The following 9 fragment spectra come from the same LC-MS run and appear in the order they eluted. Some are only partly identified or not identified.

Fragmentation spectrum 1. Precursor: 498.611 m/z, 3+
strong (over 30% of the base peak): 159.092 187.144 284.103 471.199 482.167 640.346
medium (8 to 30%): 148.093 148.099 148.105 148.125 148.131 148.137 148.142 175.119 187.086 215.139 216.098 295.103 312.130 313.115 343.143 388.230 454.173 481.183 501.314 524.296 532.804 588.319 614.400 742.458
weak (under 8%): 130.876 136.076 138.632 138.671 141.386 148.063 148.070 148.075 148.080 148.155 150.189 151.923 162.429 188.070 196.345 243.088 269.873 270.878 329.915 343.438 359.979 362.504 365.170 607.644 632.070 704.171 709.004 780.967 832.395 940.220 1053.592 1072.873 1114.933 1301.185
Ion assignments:
mz,ion
175.119,y1
187.144,a2
215.139,b2
388.230,y4
501.314,y5
532.804,y10(2+)
588.319,y11-NH3(2+)
614.400,y6
640.346,y12(2+)
742.458,y7
First choice: TLSQQGHQILAAAR (high)
Mods: none
Chemical formula: C63H108N22O20
Residues the ladder does not order: T1-L2, S3-Q4, Q5-H7

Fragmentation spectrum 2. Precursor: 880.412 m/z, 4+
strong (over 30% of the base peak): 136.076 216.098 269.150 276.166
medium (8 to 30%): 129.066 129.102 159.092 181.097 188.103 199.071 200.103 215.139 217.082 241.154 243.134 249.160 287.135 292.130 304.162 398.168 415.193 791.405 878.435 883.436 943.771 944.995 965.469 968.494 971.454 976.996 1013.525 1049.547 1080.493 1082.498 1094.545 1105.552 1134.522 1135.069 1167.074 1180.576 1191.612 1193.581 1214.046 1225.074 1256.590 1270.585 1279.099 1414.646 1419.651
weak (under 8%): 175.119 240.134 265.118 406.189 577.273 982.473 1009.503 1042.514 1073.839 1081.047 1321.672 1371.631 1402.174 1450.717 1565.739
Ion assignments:
mz,ion
136.076,Imm-Y
159.092,Imm-W
175.119,y1
188.103,a2
199.071,b2-NH3
200.103,internal-AQ
215.139,internal-LT
216.098,b2
217.082,internal-SE
276.166,y2
287.135,b3
292.130,internal-QY
398.168,b4-NH3
415.193,b4
577.273,y4
791.405,y6
878.435,y7
965.469,y8
1042.514,y17(2+)
1080.493,y9
1193.581,y10
1225.074,y20(2+)
1321.672,y11
1414.646,y23(2+)
1450.717,y12
1565.739,y13
First choice: TNAQYISEYSDYKQYVDEKLDSSLTWDTR (high)
Mods: none
Chemical formula: C155H228N38O56
Residues the ladder does not order: T1-N2, Y5-I6, S7-Y9, S10-Y12, K13-V16, L24-T25, W26-D27

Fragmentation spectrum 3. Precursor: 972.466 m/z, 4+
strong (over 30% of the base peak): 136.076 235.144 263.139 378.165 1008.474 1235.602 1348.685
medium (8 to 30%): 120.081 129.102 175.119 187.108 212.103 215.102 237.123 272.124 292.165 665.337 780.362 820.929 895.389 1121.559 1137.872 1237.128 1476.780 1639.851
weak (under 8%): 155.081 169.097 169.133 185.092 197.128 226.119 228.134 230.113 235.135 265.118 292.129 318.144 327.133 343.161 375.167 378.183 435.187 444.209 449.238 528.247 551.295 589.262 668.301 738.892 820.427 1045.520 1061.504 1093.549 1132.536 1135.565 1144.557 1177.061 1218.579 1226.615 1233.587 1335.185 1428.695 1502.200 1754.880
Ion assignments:
mz,ion
120.081,Imm-F
136.076,Imm-Y
175.119,y1
187.108,internal-VD-CO
212.103,internal-GAT-H2O
215.102,internal-VD
228.134,internal-IN
230.113,internal-GAT
235.144,a2
237.123,internal-TY-CO
263.139,b2
265.118,internal-TY
272.124,internal-DVG
292.165,internal-YK
327.133,internal-YY
343.161,internal-DVGA
378.165,b3
551.295,y4
665.337,y5
738.892,y12(2+)
780.362,y6
820.427,y13(2+)
820.929,y13(2+) M+1
895.389,y7
1008.474,y8
1121.559,y9
1218.579,y10-NH3
1233.587,y20(2+)
1235.602,y10
1348.685,y11
1476.780,y12
1639.851,y13
1754.880,y14
First choice: YVDVGATYYFNKNM[Oxidation]STYVDYKINLLDDNQFTR (fairly high)
Mods: oxidation on M14
Chemical formula: C176H256N42O56S
Residues the ladder does not order: Y1-V2, V4-K12, N13-V18, Q29-T31

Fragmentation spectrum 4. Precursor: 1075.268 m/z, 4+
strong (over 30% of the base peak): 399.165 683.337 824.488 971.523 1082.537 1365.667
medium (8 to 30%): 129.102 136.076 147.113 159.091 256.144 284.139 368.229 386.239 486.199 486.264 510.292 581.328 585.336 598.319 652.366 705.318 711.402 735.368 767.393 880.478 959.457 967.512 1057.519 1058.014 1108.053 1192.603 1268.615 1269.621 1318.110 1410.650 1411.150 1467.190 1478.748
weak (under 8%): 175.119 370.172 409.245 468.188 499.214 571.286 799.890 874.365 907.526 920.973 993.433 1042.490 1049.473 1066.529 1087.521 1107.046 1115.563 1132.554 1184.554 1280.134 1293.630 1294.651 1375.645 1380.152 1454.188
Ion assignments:
mz,ion
129.102,y1-H2O
136.076,Imm-Y
147.113,y1
159.091,Imm-W
256.144,internal-PW-CO
284.139,internal-PW
368.229,b4-H2O
370.172,internal-PTGN
386.239,b4
399.165,internal-PWD
409.245,y3
486.199,internal-PWDS
486.264,b9(2+)
499.214,internal-PTGNE
510.292,y4
581.328,y5
598.319,b6
652.366,y6
683.337,y12(2+)
711.402,b7
735.368,b14(2+)
767.393,y7
799.890,b15(2+)
824.488,b8
880.478,y8
907.526,b9-CH4SO
967.512,y9
971.523,b9
1082.537,y10
1268.615,y11
1269.621,y11 M+1
1318.110,b24(2+)
1365.667,y12
1410.650,b26(2+)
1411.150,b26(2+) M+1
1467.190,b27(2+)
1478.748,y13
First choice: KGVTPDIIM[Oxidation]PTGNEETETGEKFEDNALPWDSIDAATYVK (high)
Mods: oxidation on M9
Chemical formula: C188H289N45O68S
Residues the ladder does not order: K1-T4, P5-D6, P10-E14, T16-D24, N25-A26, Y37-V38

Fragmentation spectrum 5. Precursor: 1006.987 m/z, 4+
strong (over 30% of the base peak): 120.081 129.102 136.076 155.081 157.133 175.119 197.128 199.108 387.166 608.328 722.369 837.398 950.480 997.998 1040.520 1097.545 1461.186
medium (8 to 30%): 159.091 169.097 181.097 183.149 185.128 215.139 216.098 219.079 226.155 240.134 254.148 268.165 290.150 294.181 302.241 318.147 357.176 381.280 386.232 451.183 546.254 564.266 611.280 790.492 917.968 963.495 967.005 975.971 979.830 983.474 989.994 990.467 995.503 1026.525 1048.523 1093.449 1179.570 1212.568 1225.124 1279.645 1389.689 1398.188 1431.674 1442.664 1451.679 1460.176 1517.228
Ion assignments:
mz,ion
120.081,Imm-F
136.076,Imm-Y
157.133,a2
175.119,y1
185.128,b2
254.148,internal-PGV
318.147,internal-VM[Oxidation]A
451.183,internal-AYDT
546.254,b5-H2O
564.266,b5
608.328,y5
722.369,y6
837.398,y7
950.480,y8
997.998,y17(2+)
1048.523,y18(2+)
1097.545,y9
First choice: IAYDTLVM[Oxidation]ALGSTSNDFNTPGVKENC[Carbamidomethyl]IFLDNPHQAR (fairly high)
Mods: oxidation on M8 and carbamidomethylation on C26
Chemical formula: C174H270N48O58S2
Residues the ladder does not order: I1-A2, Y3-T5, L6-N18, P20-I27, P32-A35

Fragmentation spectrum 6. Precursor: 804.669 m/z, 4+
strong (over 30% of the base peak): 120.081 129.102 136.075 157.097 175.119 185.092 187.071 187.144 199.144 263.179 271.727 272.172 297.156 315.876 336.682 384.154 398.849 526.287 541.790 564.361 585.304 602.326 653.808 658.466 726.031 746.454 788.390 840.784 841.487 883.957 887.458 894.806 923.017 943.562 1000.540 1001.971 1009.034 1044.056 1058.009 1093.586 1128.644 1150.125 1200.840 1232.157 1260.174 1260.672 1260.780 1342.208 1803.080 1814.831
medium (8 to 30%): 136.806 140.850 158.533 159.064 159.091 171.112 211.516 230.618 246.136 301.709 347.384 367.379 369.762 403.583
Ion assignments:
mz,ion
120.081,Imm-F
129.102,a2
136.075,Imm-Y
157.097,b2
175.119,y1
384.154,internal-YGY
585.304,y5-NH3
602.326,y5
788.390,y7
887.458,y8
894.806,y24(3+)
1000.540,y9
1044.056,y19(2+)
1093.586,y20(2+)
1128.644,y10
1150.125,y21(2+)
1260.174,y23(2+)
1260.672,y23(2+) M+1
First choice: VGETFYGYLVALKTDAETEKLVADINAER (fairly high)
Mods: none
Chemical formula: C144H227N35O48
Residues the ladder does not order: V1-G2, E3-F5, G7-Y8, A11-E19, A23-D24, I25-E28

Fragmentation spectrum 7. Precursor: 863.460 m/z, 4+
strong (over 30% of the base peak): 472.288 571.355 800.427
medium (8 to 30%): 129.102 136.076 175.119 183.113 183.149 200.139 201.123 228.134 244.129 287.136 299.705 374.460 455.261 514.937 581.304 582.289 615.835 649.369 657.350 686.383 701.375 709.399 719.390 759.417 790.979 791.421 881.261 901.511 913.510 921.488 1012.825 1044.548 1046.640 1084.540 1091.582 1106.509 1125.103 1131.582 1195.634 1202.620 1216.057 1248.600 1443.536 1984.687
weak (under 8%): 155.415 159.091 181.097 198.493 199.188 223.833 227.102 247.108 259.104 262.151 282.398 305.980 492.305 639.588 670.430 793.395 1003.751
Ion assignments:
mz,ion
136.076,Imm-Y
175.119,y1
183.113,internal-IS-H2O
200.139,a2
201.123,internal-IS
228.134,b2
244.129,internal-DK
259.104,internal-GSN
262.151,y2
455.261,y4-NH3
472.288,y4
571.355,y5
581.304,b6-H2O
582.289,b6-NH3
615.835,b11-NH3(2+)
686.383,y6
701.375,b13-H2O(2+)
709.399,b7-H2O
800.427,y7
913.510,y8
1044.548,y9
1125.103,b21(2+)
1131.582,y10
1195.634,b23-NH3(2+)
1202.620,y11
First choice: QVGSNIKPFLYTAAMDKGLTLASMLNDVPISR (fairly high)
Mods: none
Chemical formula: C153H252N40O46S2
Residues the ladder does not order: Q1-V2, G3-L21, P29-I30

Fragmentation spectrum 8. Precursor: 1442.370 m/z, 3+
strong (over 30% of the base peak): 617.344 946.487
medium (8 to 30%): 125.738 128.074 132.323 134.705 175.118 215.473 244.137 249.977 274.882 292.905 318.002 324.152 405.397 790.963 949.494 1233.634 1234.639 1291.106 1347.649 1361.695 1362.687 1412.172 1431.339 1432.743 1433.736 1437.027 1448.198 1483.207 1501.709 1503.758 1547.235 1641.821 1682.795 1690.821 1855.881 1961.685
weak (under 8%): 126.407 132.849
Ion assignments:
mz,ion
175.118,y1
617.344,y5
946.487,y8
1233.634,y11
1234.639,y11 M+1
1361.695,y12
1362.687,y12 M+1
1432.743,y13
1433.736,y13 M+1
1503.758,y14
First choice: AKGDALEMLDREGNPIESQFNYTLEAAQSSLPMTPMTLR (low)

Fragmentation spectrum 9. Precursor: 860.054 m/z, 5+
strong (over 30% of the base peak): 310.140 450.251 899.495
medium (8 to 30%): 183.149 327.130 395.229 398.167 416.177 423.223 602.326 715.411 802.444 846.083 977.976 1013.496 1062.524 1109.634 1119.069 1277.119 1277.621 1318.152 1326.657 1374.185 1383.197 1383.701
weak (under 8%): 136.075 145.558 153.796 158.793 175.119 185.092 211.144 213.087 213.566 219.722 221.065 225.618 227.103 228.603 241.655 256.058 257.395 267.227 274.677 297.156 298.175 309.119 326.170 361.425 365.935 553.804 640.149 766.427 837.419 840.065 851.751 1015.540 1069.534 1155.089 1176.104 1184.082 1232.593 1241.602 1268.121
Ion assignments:
mz,ion
136.075,Imm-Y
175.119,y1
183.149,internal-LP-CO
185.092,internal-PS
211.144,internal-LP
213.087,internal-PD
298.175,internal-IPS
310.140,internal-PPD
326.170,internal-PDI
327.130,b3-H2O
395.229,internal-PIPS
398.167,b4-H2O
416.177,b4
423.223,internal-LPPD
450.251,y8(2+)
602.326,y5
715.411,y6
766.427,y14(2+)
802.444,y7
851.751,b23(3+)
899.495,y8
1109.634,y10
1184.082,b21(2+)
1232.593,b22-H2O(2+)
1241.602,b22(2+)
1268.121,b23-H2O(2+)
1277.119,b23(2+)
1277.621,b23(2+) M+1
1318.152,b24-NH3(2+)
1326.657,b24(2+)
1374.185,b25-H2O(2+)
1383.197,b25(2+)
1383.701,b25(2+) M+1
First choice: ESQAIGDYVLAHAYLRDDHVLDAVLPPDIPIPSIAEVQR (fairly high)
Mods: none
Chemical formula: C193H303N51O60
Residues the ladder does not order: E1-A4, I5-L21, P26-I29, P30-I31, A35-Q38

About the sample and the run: The sample was sourced from Escherichia coli. Photo-leucine labelled E. coli UV-crosslinked in cells; membrane enrichment, SDS-PAGE in-gel trypsin digestion, SCX then SEC fractionation; C18 nanoLC on Orbitrap Fusion Lumos, DDA, decision-tree HCD, Orbitrap MS2. Conditions of this sample: run type: fraction series; strain: K12; material: cells; treatment: photo-leucine labelling and in-cell UV crosslinking; dose: 0.75 mM photo-leucine; time: 22 h growth; medium: M9 minimal medium with 0.2% glucose; extract: membrane fraction, crosslinked peptides enriched by SCX and SEC; fraction: SCX18_SEC6. The protease used was trypsin. The measurements were made on Orbitrap Fusion Lumos.